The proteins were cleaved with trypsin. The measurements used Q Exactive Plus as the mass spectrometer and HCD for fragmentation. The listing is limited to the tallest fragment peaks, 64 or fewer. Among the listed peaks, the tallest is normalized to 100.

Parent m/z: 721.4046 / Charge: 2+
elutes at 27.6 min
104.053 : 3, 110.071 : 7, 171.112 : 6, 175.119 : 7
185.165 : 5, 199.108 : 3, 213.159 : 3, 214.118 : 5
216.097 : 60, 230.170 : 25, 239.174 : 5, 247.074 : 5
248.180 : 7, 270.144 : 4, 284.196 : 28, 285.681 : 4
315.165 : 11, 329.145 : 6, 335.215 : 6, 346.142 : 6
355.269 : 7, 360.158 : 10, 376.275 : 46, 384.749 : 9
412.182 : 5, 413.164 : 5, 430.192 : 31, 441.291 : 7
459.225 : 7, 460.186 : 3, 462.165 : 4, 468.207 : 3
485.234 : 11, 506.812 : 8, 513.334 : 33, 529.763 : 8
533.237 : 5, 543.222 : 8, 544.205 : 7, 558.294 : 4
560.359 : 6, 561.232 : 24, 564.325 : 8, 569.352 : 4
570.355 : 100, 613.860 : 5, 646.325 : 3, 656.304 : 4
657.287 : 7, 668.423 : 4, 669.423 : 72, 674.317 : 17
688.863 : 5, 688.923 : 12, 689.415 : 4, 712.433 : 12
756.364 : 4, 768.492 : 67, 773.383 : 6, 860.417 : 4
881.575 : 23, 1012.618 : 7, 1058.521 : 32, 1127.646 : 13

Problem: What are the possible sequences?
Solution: TNVDMIVVGHK(tmt) - 0.99

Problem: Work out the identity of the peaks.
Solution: 104.05 (M immonium), 110.07 (H immonium), 185.17 (internal IV-CO), 213.16 (internal IV), 214.12 (internal NV), 216.10 (b2), 230.17 (cleaved tag), 247.07 (internal DM), 315.17 (b3), 329.15 (internal NVD), 346.14 (internal VDM), 360.16 (internal DMI), 376.28 (y1), 384.75 (y5^2+), 412.18 (b4-H2O), 413.16 (b4-NH3), 430.19 (b4), 441.29 (y6^2+), 459.23 (internal VDMI), 460.19 (internal NVDM), 506.81 (y7^2+), 513.33 (y2), 533.24 (a5), 543.22 (b5-H2O), 544.21 (b5-NH3), 561.23 (b5), 564.33 (y8^2+), 570.36 (y3), 613.86 (y9^2+), 646.33 (a6), 656.30 (b6-H2O), 657.29 (b6-NH3), 669.42 (y4), 674.32 (b6), 756.36 (b7-NH3), 768.49 (y5), 773.38 (b7), 881.58 (y6), 1012.62 (y7), 1127.65 (y8)

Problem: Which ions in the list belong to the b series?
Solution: b2, b3, b4, b5, b6 and b7.